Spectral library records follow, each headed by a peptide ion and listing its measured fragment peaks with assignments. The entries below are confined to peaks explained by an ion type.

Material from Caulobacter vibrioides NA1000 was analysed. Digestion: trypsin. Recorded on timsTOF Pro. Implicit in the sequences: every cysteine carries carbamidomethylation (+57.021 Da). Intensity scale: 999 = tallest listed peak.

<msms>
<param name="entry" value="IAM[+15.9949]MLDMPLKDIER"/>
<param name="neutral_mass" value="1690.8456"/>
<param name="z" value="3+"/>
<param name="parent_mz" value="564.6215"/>
<mass_to_charge>332.161 350.121 360.158 417.245 463.203 507.192 532.273 627.318 660.366 691.313 773.450 870.507 1001.546 1116.573 1229.658 1360.695 1370.691 1443.734 1490.704 1507.734 1514.772 1578.767 1691.862</mass_to_charge>
<intensity>146 127 246 185 54 116 349 62 317 62 155 901 579 202 545 860 62 265 64 937 709 999 158</intensity>
<ann>"b3" "internal-AM[+15.9949]M" "internal-MLD" "y3" "b4" "internal-M[+15.9949]MLD" "y4" "b6-CH4SO" "y5" "b6" "y6" "y7" "y8" "y9" "y10" "y11" "b12-H2O" "y12-CH4SO" "y12-NH3" "y12" "y13-CH4SO" "y13" "p"</ann>
</msms>
How sure: strong, 95%